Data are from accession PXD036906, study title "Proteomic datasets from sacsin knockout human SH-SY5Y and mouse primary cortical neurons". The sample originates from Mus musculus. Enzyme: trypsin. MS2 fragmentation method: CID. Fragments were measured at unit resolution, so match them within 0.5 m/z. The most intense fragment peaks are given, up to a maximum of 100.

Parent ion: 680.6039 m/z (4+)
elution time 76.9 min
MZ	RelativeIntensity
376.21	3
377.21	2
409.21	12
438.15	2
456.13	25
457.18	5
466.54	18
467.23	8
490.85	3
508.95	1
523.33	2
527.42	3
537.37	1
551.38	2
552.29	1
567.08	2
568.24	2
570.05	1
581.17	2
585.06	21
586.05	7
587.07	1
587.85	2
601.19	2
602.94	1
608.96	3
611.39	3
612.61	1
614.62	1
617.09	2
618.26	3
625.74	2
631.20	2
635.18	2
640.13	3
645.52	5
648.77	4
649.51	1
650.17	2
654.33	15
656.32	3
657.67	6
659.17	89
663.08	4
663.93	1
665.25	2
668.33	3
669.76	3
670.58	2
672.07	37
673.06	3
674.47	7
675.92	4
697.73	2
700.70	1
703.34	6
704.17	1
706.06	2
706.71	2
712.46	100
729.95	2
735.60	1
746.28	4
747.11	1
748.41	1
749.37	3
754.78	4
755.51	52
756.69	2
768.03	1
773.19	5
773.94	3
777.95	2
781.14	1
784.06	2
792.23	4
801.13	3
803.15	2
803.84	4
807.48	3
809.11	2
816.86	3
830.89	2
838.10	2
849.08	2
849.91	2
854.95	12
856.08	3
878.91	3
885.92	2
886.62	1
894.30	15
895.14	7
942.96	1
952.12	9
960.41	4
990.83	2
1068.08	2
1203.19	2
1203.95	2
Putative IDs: {"(tmt)-DK(tmt)DDLGPDRFSTLTDEPSPR": "very high"}
Modifications: a TMT 6/10/11-plex tag on the N-terminus and a TMT 6/10/11-plex tag on K2 | Precursor mass error: -0.1 ppm | Matched intensity: 44% | Backbone bonds with an ion: 5 of 19 | Species: Mus musculus | Neutral mass: 2718.386 Da
Identified fragments: b3++ (409.21), y4 (456.13), y4 iso1 (457.18), b4++ (466.54), y5 (585.06), y5 iso1 (586.05), a2 (674.47), y12++ (703.34), b15+++ (712.46), b16+++ (755.51), y16++ or b12-H2O++ (894.30), y17++ (952.12)